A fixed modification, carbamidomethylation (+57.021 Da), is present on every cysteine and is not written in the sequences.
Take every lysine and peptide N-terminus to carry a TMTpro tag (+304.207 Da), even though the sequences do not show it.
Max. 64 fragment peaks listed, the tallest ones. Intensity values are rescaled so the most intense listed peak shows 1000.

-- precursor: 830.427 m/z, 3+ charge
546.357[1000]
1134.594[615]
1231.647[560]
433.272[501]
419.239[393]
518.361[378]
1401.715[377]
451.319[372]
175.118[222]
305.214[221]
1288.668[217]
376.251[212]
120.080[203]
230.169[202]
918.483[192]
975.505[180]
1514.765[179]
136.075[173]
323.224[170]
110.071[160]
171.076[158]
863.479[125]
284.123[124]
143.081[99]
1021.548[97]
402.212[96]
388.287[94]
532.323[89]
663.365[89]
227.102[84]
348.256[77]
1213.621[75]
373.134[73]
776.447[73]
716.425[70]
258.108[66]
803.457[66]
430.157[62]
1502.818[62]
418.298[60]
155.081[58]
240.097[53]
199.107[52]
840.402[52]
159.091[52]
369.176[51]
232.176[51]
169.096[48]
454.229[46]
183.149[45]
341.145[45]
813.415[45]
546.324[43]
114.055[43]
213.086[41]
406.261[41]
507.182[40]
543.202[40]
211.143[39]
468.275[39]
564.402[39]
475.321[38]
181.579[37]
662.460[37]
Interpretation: AGLP(+15.99)GSDGP(+15.99)P(+15.99)GPP(+15.99)GTSLMLPFR
Estimated confidence: favoured, 75%
What each peak is: 175.118: y(1), 419.239: y(3), 532.323: y(4), 663.365: y(5), 776.447: y(6), 863.479: y(7), 1021.548: y(9), 1134.594: y(10), 1231.647: y(11), 1288.668: y(12), 1401.715: y(13), 1514.765: y(14), 376.251: b(1), 433.272: b(2), 546.357: b(3), 716.425: b(5), 803.457: b(6), 918.483: b(7), 975.505: b(8), 402.212: y(3)-NH3, 348.256: a(1), 518.361: a(3), 143.081: internal P(+15.99)G-CO, 155.081: internal GP, 171.076: internal P(+15.99)G, 183.149: internal LP-CO, 199.107: internal P(+15.99)P(+15.99)-CO, 211.143: internal LP, 227.102: internal P(+15.99)P(+15.99), 240.097: internal P(+15.99)GS-H2O, 258.108: internal P(+15.99)GS, 284.123: internal GP(+15.99)P(+15.99), 341.145: internal GP(+15.99)P(+15.99)G, 369.176: internal PP(+15.99)GT, 373.134: internal P(+15.99)GSD, 430.157: internal P(+15.99)GSDG, 543.202: internal P(+15.99)GSDGP(+15.99), 120.080: imm. F, 305.214: cleaved tag

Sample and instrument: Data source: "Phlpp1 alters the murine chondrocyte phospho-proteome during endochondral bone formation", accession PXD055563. The material is from Mus musculus. Recorded for this sample: material: chondrocytes; extract: total protein (unenriched); fraction: 09. Digestion protease: trypsin. The instrument was Orbitrap Fusion Lumos.